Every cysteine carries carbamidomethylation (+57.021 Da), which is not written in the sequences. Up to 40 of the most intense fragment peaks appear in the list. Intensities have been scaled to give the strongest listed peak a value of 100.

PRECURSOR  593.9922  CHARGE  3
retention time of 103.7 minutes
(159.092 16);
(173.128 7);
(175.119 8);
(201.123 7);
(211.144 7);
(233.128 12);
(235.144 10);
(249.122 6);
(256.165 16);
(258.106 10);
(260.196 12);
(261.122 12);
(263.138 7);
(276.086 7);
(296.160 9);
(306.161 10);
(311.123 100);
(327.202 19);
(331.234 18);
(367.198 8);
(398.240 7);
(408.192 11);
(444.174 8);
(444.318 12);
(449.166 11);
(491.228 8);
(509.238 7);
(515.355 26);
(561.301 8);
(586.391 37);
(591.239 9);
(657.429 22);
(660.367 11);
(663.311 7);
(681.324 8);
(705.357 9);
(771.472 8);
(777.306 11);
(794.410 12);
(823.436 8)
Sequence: IPYFTTAAGSNAAALAIK
Confidence in the match: 99%
Formula: C82H130N20O24
Theoretical neutral mass: 1778.9567 Da
Explained intensity: 41%
Bond coverage: 9 of 17
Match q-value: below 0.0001
From protein: Carbamoyl phosphate synthase large chain (carB, Q5LUX9)
Taxon: Ruegeria pomeroyi
Observed mass: 1778.955 Da
Order taken from the database: I1-P2, Y3-A7, A8-S10, I17-K18
Peak assignments:
(159.092 16) = ?;
(173.128 7) = ?;
(175.119 8) = ?;
(201.123 7) = ?;
(211.144 7) = b2;
(233.128 12) = ?;
(235.144 10) = ?;
(249.122 6) = ?;
(256.165 16) = internal AAL;
(258.106 10) = ?;
(260.196 12) = y2;
(261.122 12) = ?;
(263.138 7) = ?;
(276.086 7) = ?;
(296.160 9) = ?;
(306.161 10) = ?;
(311.123 100) = ?;
(327.202 19) = internal AAAL;
(331.234 18) = y3;
(367.198 8) = ?;
(398.240 7) = ?;
(408.192 11) = internal PYF;
(444.174 8) = ?;
(444.318 12) = y4;
(449.166 11) = ?;
(491.228 8) = ?;
(509.238 7) = internal PYFT;
(515.355 26) = y5;
(561.301 8) = ?;
(586.391 37) = y6;
(591.239 9) = ?;
(657.429 22) = y7;
(660.367 11) = ?;
(663.311 7) = ?;
(681.324 8) = internal PYFTTA;
(705.357 9) = b6-H2O;
(771.472 8) = y8;
(777.306 11) = ?;
(794.410 12) = b7;
(823.436 8) = ?

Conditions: The study's record names Alteromonas macleodii and Ruegeria pomeroyi DSS-3. Recorded for this sample: strain: DSS-3; material: cells; medium: acetate. Digest: trypsin. Instrument used: Orbitrap Fusion.